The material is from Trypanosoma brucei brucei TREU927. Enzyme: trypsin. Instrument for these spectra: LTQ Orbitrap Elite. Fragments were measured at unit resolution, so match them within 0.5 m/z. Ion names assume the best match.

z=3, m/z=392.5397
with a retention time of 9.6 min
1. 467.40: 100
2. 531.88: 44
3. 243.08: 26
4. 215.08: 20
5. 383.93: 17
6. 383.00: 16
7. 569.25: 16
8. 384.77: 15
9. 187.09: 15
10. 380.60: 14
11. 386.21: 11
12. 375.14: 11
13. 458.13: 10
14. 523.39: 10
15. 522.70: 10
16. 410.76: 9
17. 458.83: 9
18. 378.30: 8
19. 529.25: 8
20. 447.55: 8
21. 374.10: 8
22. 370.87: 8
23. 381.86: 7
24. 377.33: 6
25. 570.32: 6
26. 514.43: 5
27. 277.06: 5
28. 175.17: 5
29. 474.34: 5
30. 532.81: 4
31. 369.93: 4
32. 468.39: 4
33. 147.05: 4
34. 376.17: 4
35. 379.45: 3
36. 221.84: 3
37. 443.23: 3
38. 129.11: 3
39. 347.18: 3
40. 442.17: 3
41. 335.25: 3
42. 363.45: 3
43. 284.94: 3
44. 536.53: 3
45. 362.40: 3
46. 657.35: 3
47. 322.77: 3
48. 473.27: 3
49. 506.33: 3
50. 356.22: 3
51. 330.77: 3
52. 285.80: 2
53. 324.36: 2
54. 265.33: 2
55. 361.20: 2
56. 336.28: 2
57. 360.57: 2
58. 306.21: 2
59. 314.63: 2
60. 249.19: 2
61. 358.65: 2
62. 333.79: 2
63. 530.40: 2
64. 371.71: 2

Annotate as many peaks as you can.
[(147.05, "y1 +K"), (442.17, "y4 +ASH"), (529.25, "y5 +S"), (657.35, "y6 +Q"), (410.76, "y7(2+) +Y"), (467.40, "y8(2+) +L"), (531.88, "y9(2+) +E"), (243.08, "b2 +LE"), (356.22, "b3 +L"), (522.70, "y9-18(2+)"), (215.08, "a2"), (530.40, "y5 isotope")]

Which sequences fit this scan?
LELYQSASHK
Assignment confidence: 99%

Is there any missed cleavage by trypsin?
None.

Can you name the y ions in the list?
y1, y4, y5, y6, y7, y8 and y9.

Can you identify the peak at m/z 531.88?
Peak m/z 531.88 -> y9(2+): the last 9 residues (ELYQSASHK), charge 2+.

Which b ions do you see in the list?
b2 and b3.